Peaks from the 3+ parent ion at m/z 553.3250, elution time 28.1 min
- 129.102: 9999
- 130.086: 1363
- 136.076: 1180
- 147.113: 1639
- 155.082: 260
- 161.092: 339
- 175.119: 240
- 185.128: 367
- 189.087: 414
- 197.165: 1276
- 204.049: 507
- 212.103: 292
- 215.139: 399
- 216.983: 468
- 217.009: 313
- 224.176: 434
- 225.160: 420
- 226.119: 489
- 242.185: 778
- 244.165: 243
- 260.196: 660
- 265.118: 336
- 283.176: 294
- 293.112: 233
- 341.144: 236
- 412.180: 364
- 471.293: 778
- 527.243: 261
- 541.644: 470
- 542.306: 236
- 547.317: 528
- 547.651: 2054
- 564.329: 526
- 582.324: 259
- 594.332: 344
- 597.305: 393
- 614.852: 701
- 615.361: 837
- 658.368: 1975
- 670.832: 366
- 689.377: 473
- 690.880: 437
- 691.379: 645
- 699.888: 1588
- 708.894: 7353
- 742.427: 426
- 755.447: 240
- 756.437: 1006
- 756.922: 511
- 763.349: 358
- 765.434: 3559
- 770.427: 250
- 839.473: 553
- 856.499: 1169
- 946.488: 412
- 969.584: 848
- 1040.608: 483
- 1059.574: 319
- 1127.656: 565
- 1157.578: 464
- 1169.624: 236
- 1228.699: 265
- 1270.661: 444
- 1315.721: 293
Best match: KLTSTSAITRQPNIK
Confidence: 0.99
Theoretical neutral mass: 1656.9523 Da
Intensity explained: 79%
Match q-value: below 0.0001
Protein match: Phosphofurin acidic cluster sorting protein 1 (Pacs1, Q8K212)
Observed mass: 1656.953 Da
Interpreted peaks: y1-H2O 129.102 | y1-NH3 130.086 | y1 147.113 | int TS-CO 161.092 | int AI 185.128 | int TS 189.087 | int PN 212.103 | int LT 215.139 | b2-H2O 224.176 | b2-NH3 225.160 | int QP 226.119 | b2 242.185 | y2 260.196 | y4 471.293 | parent-H2O+++ 547.317 | parent-NH3+++ 547.651 | y10++ 564.329 | y5-NH3 582.324 | y11++ 614.852 | y12++ 658.368 | b7 689.377 | b13-H2O++ 690.880 | b13-NH3++ 691.379 | b13++ 699.888 | y13++ 708.894 | y6 755.447 | b14++ 756.437 | y14-NH3++ 756.922 | y14++ 765.434 | y7-NH3 839.473 | y7 856.499 | y8 969.584 | y9 1040.608 | y10 1127.656 | y11 1228.699 | y12 1315.721

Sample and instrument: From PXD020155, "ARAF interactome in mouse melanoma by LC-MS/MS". The origin of the sample is Mus musculus. Proteolysis was carried out with trypsin. Peptides were fragmented with HCD and the spectra were recorded on Q Exactive HF-X.